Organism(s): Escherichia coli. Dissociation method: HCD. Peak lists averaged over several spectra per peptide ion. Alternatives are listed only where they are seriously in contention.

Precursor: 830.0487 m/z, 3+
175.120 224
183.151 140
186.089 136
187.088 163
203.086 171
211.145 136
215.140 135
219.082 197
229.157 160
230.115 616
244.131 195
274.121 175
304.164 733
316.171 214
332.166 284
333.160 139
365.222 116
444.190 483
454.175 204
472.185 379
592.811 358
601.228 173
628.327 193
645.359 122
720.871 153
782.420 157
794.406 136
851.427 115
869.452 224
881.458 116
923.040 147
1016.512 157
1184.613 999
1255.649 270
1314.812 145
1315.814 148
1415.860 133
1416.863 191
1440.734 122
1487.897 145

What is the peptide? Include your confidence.
Q(pyro)SSWEWNFGQAPAFSHLLDER, probability 99%

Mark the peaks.
175.120 y1; 304.164 y2; 645.359 y5; 782.420 y6; 869.452 y7; 1016.512 y8; 1184.613 y10; 592.811 y10²⁺; 1255.649 y11; 628.327 y11²⁺; 1440.734 y13; 720.871 y13²⁺; 794.406 y14²⁺; 851.427 y15²⁺; 472.185 b4; 601.228 b5; 454.175 b4-H2O; 444.190 a4; 186.089 int GQ; 274.121 int SW; 316.171 int PAF; 333.160 int FGQ

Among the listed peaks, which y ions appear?
y1, y2, y5, y6, y7, y8, y10, y11, y13, y14 and y15.